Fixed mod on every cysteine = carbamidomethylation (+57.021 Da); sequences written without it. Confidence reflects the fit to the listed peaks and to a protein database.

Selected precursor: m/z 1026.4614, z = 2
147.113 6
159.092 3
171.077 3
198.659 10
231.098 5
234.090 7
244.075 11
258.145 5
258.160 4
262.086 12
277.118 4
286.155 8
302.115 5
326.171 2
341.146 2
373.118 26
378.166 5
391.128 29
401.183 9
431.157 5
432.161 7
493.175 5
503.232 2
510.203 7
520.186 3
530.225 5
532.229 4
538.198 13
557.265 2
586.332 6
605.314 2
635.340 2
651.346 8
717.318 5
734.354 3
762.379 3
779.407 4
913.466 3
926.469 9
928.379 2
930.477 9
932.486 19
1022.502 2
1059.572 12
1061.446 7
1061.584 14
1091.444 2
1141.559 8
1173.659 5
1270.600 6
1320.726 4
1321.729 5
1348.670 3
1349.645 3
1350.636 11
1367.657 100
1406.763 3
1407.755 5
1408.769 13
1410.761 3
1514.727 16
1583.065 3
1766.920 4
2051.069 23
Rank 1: CTEFFPENTFQNNYLK - 0.99
Modifications: only the fixed ones; Chemical formula: C93H130N22O29S; Backbone bonds with an ion: 10 of 15; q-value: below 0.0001; From protein: FAD binding domain in molybdopterin dehydrogenase (FUT82_16250, A0A0B7H284); Residues whose order the peaks leave open: C1-T2, N8-T9, N12-L15
Identified fragments:
- y1, 147.113
- y5, 651.346
- y6, 779.407
- y7, 926.469
- y9, 1141.559
- y10, 1270.600
- y11, 1367.657
- y12, 1514.727
- b2, 262.086
- b3, 391.128
- b4, 538.198
- y6-NH3, 762.379
- y11-H2O, 1349.645
- y11-NH3, 1350.636
- b2-H2O, 244.075
- b3-H2O, 373.118
- b4-H2O, 520.186
- a2, 234.090
- a4, 510.203
- int(TE), 231.098
- int(EF), 277.118
- int(PEN), 341.146
- int(TEF), 378.166
- int(PENTFQ), 717.318

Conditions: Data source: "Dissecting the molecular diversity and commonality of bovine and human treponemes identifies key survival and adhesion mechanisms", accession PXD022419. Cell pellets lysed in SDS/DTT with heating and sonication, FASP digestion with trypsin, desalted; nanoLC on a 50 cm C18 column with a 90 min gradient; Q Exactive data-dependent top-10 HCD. Conditions of this sample: organism: Treponema phagedenis; material: cell pellet. For digestion, trypsin was used. For these measurements the instrument was Q Exactive.